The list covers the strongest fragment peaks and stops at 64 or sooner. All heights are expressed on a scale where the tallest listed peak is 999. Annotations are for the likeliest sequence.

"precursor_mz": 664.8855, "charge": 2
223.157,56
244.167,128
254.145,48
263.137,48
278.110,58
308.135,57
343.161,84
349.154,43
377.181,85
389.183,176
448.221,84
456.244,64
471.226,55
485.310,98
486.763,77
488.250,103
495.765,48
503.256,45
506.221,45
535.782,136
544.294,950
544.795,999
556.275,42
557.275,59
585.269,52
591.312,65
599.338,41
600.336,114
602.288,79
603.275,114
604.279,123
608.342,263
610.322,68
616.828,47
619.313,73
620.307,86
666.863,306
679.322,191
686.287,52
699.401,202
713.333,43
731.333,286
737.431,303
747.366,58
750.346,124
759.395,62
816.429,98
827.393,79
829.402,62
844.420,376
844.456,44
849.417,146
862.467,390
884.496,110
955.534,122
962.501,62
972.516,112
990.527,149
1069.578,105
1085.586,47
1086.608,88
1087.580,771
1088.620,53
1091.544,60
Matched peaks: 544.795 -> y9^2+ 13C; 544.294 -> y9^2+; 1087.580 -> y9; 862.467 -> y7; 731.333 -> internal-PQYVDQ; 608.342 -> y10^2+; 699.401 -> y6; 389.183 -> internal-PQY; 990.527 -> y8; 535.782 -> y9-NH3^2+; 244.167 -> y2; 600.336 -> y5; 603.275 -> internal-PQYVD; 972.516 -> b8; 1069.578 -> y9-H2O; 488.250 -> internal-PQYV; 485.310 -> y4; 343.161 -> internal-VDQ; 486.763 -> b8^2+; 456.244 -> internal-VDQI; 495.765 -> y8^2+; 844.456 -> b7; 599.338 -> y10-H2O^2+
Assignment: LKPQYVDQIPK
Est. probability: 0.99
Elemental formula: C62H101N15O17; Calculated mass: 1327.7500 Da; Precursor error: +4.9 ppm; Bond coverage: 9 of 10; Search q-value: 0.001; Termini: one end was not made by the enzyme; Order not shown by the fragments: P10-K11

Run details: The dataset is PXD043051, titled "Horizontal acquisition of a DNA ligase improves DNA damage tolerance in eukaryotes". Species: Adineta vaga. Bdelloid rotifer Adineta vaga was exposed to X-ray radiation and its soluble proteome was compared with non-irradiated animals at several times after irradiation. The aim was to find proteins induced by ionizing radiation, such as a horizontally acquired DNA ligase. Sample conditions: material: whole animal soluble protein extract. The digest was prepared with trypsin. Run on timsTOF Pro.